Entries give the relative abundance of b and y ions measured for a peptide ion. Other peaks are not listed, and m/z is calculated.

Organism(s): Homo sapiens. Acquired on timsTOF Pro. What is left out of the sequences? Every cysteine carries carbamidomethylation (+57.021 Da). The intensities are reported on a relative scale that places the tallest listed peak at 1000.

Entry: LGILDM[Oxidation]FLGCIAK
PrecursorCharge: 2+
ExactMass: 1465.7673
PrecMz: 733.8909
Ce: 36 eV
data:
  284.197: 1000  # b3
  331.234: 203  # y3
  397.281: 271  # b4
  491.265: 297  # y4
  512.308: 42  # b5
  548.286: 742  # y5
  659.343: 42  # b6
  661.370: 297  # y6
  806.412: 309  # b7
  808.439: 85  # y7
  919.496: 165  # b8
  955.474: 191  # y8
  1070.501: 411  # y9
  1136.548: 148  # b10
  1183.585: 114  # y10
  1353.691: 208  # y12

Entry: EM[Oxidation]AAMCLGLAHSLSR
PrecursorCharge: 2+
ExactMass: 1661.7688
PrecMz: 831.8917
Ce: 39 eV
data:
  262.151: 379  # y2
  277.085: 246  # b2
  348.122: 277  # b3
  375.235: 226  # y3
  419.159: 1000  # b4
  462.267: 344  # y4
  550.200: 446  # b5
  599.326: 815  # y5
  670.363: 687  # y6
  710.231: 169  # b6
  783.447: 267  # y7
  823.315: 241  # b7
  840.469: 338  # y8
  880.336: 118  # b8
  953.553: 159  # y9
  993.420: 246  # b9
  1064.457: 246  # b10
  1113.583: 251  # y10
  1201.516: 128  # b11
  1244.624: 344  # y11
  1315.661: 200  # y12
  1386.698: 138  # y13
  1401.632: 154  # b13

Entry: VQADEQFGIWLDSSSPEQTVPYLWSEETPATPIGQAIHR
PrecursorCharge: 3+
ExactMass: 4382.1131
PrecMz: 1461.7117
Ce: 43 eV
data:
  543.241: 271  # b5
  580.830: 647  # y11++
  681.379: 247  # y6
  818.368: 706  # b7
  891.516: 494  # y8
  896.952: 1000  # y16++
  988.473: 271  # b9
  992.564: 294  # y9
  1083.553: 882  # y19++
  1133.087: 329  # y20++
  1160.653: 235  # y11
  1261.701: 306  # y12
  1605.291: 353  # y29++
  1698.331: 129  # y30++

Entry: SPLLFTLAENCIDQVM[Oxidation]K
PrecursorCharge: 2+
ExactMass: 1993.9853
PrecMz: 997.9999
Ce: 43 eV
data:
  294.148: 770  # y2
  298.176: 793  # b3
  393.217: 712  # y3
  411.260: 701  # b4
  521.275: 712  # y4
  558.329: 609  # b5
  636.302: 609  # y5
  659.376: 1000  # b6
  749.386: 529  # y6
  772.460: 115  # b7
  843.497: 241  # b8
  909.417: 448  # y7
  972.540: 448  # b9
  1023.460: 425  # y8
  1086.583: 460  # b10
  1152.502: 264  # y9
  1223.539: 310  # y10
  1336.624: 322  # y11
  1437.671: 276  # y12
  1584.740: 115  # y13

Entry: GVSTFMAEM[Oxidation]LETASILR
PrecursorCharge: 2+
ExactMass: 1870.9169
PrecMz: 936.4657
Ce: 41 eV
data:
  244.129: 505  # b3
  288.203: 467  # y2
  345.177: 682  # b4
  401.287: 93  # y3
  488.319: 710  # y4
  492.245: 1000  # b5
  559.356: 252  # y5
  623.286: 748  # b6
  660.404: 626  # y6
  694.323: 542  # b7
  789.446: 514  # y7
  823.365: 505  # b8
  902.531: 290  # y8
  970.401: 346  # b9
  1049.566: 346  # y9
  1178.609: 448  # y10
  1212.527: 411  # b11
  1249.646: 243  # y11
  1380.686: 122  # y12

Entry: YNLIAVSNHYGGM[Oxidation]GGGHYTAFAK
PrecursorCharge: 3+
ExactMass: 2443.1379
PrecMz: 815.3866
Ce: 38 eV
data:
  278.114: 1000  # b2
  365.218: 500  # y3
  391.198: 971  # b3
  436.255: 333  # y4
  476.238: 413  # y9++
  504.282: 435  # b4
  537.303: 420  # y5
  575.319: 406  # b5
  674.387: 167  # b6
  700.366: 203  # y6
  716.819: 594  # y14++
  785.349: 326  # y15++
  837.425: 80  # y7
  842.370: 362  # y16++
  885.886: 493  # y17++
  894.447: 174  # y8
  935.420: 370  # y18++
  954.428: 72  # b18++
  970.939: 717  # y19++
  1008.490: 297  # y10
  1012.521: 580  # b9
  1027.481: 319  # y20++
  1084.023: 80  # y21++
  1114.005: 558  # b21++
  1269.568: 348  # y13
  1432.631: 370  # y14

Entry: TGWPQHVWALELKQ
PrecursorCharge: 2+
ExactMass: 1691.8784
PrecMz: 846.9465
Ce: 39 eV
data:
  275.171: 656  # y2
  345.156: 725  # b3
  388.255: 1000  # y3
  442.208: 221  # b4
  517.298: 878  # y4
  570.267: 336  # b5
  630.382: 595  # y5
  701.419: 160  # y6
  707.326: 725  # b6
  806.394: 588  # b7
  887.499: 695  # y7
  986.567: 588  # y8
  992.474: 771  # b8
  1063.511: 84  # b9
  1123.626: 76  # y9
  1176.595: 519  # b10
  1251.684: 290  # y10
  1305.637: 176  # b11
  1348.737: 366  # y11
  1418.722: 84  # b12

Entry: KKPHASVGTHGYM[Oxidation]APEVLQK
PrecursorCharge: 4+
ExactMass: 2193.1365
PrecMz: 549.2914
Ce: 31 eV
data:
  257.197: 372  # b2
  275.171: 469  # y2
  357.213: 947  # y6++
  388.255: 1000  # y3
  403.238: 522  # b8++
  487.324: 327  # y4
  491.309: 858  # b4
  550.802: 496  # b11++
  562.346: 186  # b5
  616.366: 620  # y5
  649.378: 416  # b6
  705.851: 513  # b13++
  713.419: 991  # y6
  741.370: 212  # b14++
  773.390: 540  # y14++
  784.456: 478  # y7
  789.896: 487  # b15++
  852.425: 345  # y16++
  854.417: 451  # b16++
  903.951: 584  # b17++
  906.516: 265  # b9
  1043.574: 531  # b10
  1151.577: 876  # y10

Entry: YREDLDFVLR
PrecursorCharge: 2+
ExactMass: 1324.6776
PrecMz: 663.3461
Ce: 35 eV
data:
  288.203: 255  # y2
  320.172: 354  # b2
  387.271: 401  # y3
  449.214: 189  # b3
  534.340: 1000  # y4
  564.241: 656  # b4
  649.367: 104  # y5
  677.325: 311  # b5
  762.451: 406  # y6
  792.352: 590  # b6
  877.478: 175  # y7
  939.421: 184  # b7
  1006.520: 321  # y8
  1038.489: 198  # b8
  1151.573: 47  # b9

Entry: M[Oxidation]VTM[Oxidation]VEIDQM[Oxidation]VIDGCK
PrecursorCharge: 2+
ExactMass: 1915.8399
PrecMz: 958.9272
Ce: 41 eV
data:
  247.111: 722  # b2
  348.159: 456  # b3
  364.165: 111  # y3
  479.192: 733  # y4
  495.194: 1000  # b4
  592.276: 144  # y5
  594.263: 745  # b5
  723.305: 122  # b6
  836.389: 300  # b7
  838.380: 122  # y7
  951.416: 378  # b8
  1079.475: 578  # b9
  1081.465: 556  # y9
  1194.549: 389  # y10
  1226.510: 278  # b10
  1323.592: 333  # y11
  1325.579: 278  # b11
  1422.660: 244  # y12
  1438.663: 122  # b12
  1553.690: 156  # b13
  1569.696: 600  # y13